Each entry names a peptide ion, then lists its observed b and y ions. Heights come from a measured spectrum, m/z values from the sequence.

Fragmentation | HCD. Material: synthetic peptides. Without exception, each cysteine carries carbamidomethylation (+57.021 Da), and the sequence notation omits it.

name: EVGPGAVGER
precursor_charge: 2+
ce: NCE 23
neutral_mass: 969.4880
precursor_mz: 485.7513
mz: [175.119, 229.118, 286.140, 294.659, 304.162, 343.185, 361.183, 371.696, 421.230, 440.214, 460.251, 511.251, 531.289, 588.310, 610.320, 685.363, 742.384, 796.384, 841.453]
relInt: [3, 18, 4, 1, 3, 55, 48, 100, 5, 1, 51, 2, 12, 15, 2, 20, 71, 1, 1]
ion: ["y1", "b2", "b3", "y6++", "y2", "y7++", "y3", "y8++", "y9++", "b5", "y4", "b6", "y5", "y6", "b7", "y7", "y8", "b9", "y9"]

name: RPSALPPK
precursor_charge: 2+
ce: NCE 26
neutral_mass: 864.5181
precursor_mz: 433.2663
mz: [147.113, 244.166, 263.161, 311.687, 341.218, 412.230, 525.314, 622.367]
relInt: [7, 11, 2, 14, 36, 8, 100, 6]
ion: ["y1", "y2", "b5++", "b6++", "y3", "b4", "b5", "b6"]

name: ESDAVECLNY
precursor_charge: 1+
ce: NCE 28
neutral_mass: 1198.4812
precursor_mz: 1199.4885
mz: [217.082, 296.124, 332.109, 403.146, 409.208, 502.214, 569.239, 631.257, 698.281, 791.288, 797.350, 904.372, 1018.415]
relInt: [2, 38, 17, 80, 17, 100, 52, 63, 29, 61, 7, 47, 18]
ion: ["b2", "y2", "b3", "b4", "y3", "b5", "y4", "b6", "y5", "b7", "y6", "b8", "b9"]

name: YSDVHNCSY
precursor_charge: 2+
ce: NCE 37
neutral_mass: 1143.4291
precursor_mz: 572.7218
mz: [182.081, 251.103, 269.113, 358.654, 366.130, 390.161, 429.144, 438.669, 465.198, 543.187, 602.257, 680.246, 716.300, 779.314, 876.331, 894.341, 963.362, 981.373]
relInt: [100, 34, 33, 3, 19, 8, 6, 3, 2, 11, 22, 52, 25, 19, 11, 15, 8, 33]
ion: ["y1", "b2", "y2", "b6++", "b3", "y6++", "y3", "b7++", "b4", "y4", "b5", "y5", "b6", "y6", "b7", "y7", "b8", "y8"]

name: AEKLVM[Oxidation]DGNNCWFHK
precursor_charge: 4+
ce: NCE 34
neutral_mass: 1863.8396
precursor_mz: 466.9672
mz: [147.113, 201.087, 284.172, 309.163, 329.182, 389.179, 431.240, 442.266, 446.200, 503.222, 531.732, 541.334, 555.594, 589.246, 617.319, 662.763, 712.298, 768.840, 777.350, 891.393, 1005.436, 1062.457, 1177.484]
relInt: [62, 40, 100, 4, 10, 13, 74, 39, 16, 10, 14, 27, 5, 18, 67, 17, 9, 6, 45, 24, 7, 12, 15]
ion: ["y1", "b2", "y2", "y4++", "b3", "y5++", "y3", "b4", "y6++", "y7++", "y8++", "b5", "y13+++", "y9++", "y4", "y10++", "y11++", "y12++", "y5", "y6", "y7", "y8", "y9"]

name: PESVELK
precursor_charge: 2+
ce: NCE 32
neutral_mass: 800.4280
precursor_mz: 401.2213
mz: [147.113, 227.103, 260.197, 314.135, 389.239, 413.203, 488.308, 542.246, 575.340, 655.330, 704.383]
relInt: [69, 57, 100, 38, 26, 21, 11, 26, 80, 1, 80]
ion: ["y1", "b2", "y2", "b3", "y3", "b4", "y4", "b5", "y5", "b6", "y6"]

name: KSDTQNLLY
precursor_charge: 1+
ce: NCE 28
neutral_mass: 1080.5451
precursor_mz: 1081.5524
mz: [182.081, 331.161, 560.267, 674.310, 787.394, 900.479]
relInt: [2, 5, 12, 18, 67, 100]
ion: ["y1", "b3", "b5", "b6", "b7", "b8"]

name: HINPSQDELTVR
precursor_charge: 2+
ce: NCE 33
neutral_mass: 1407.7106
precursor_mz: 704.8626
mz: [175.119, 251.150, 274.187, 365.193, 375.235, 488.319, 522.770, 579.791, 617.362, 677.337, 732.389, 792.363, 860.447, 921.406, 947.479, 1034.490, 1044.532, 1158.575, 1271.659]
relInt: [9, 52, 2, 12, 3, 7, 8, 1, 19, 1, 4, 2, 4, 1, 9, 1, 69, 100, 19]
ion: ["y1", "b2", "y2", "b3", "y3", "y4", "y9++", "y10++", "y5", "b6", "y6", "b7", "y7", "b8", "y8", "b9", "y9", "y10", "y11"]

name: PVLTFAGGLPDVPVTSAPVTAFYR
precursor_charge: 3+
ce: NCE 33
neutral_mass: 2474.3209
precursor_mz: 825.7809
mz: [175.119, 197.128, 310.213, 411.260, 427.232, 558.329, 629.366, 654.851, 657.336, 743.409, 853.457, 856.493, 924.494, 953.545, 1011.526, 1068.572, 1112.573, 1167.641, 1211.642, 1308.695]
relInt: [14, 34, 11, 9, 15, 6, 6, 7, 14, 21, 100, 45, 15, 7, 28, 21, 41, 15, 11, 25]
ion: ["y1", "b2", "b3", "b4", "y7++", "b5", "b6", "y12++", "y5", "b8", "y7", "b9", "y8", "b10", "y9", "b11", "y10", "b12", "y11", "y12"]

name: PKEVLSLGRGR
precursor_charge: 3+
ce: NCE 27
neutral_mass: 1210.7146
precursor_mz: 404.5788
mz: [175.119, 226.155, 232.140, 323.193, 355.198, 379.735, 429.269, 445.263, 454.266, 493.791, 557.838, 558.347, 645.379, 758.463, 857.532]
relInt: [1, 9, 1, 2, 3, 5, 20, 1, 1, 100, 76, 38, 2, 1, 1]
ion: ["y1", "b2", "y2", "y6++", "b3", "y7++", "y8++", "y4", "b4", "y9++", "y10++", "y5", "y6", "y7", "y8"]

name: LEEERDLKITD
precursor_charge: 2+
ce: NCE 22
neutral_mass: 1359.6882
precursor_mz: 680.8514
mz: [235.092, 243.134, 348.177, 372.177, 476.271, 495.267, 501.219, 507.267, 559.788, 563.809, 589.356, 614.333, 624.309, 772.347, 860.484, 885.431, 1013.526, 1118.569, 1126.610]
relInt: [18, 6, 14, 2, 6, 5, 2, 22, 15, 100, 14, 59, 4, 14, 2, 9, 21, 1, 6]
ion: ["y2", "b2", "y3", "b3", "y4", "y8++", "b4", "b8++", "y9++", "b9++", "y5", "b10++", "y10++", "b6", "y7", "b7", "b8", "y9", "b9"]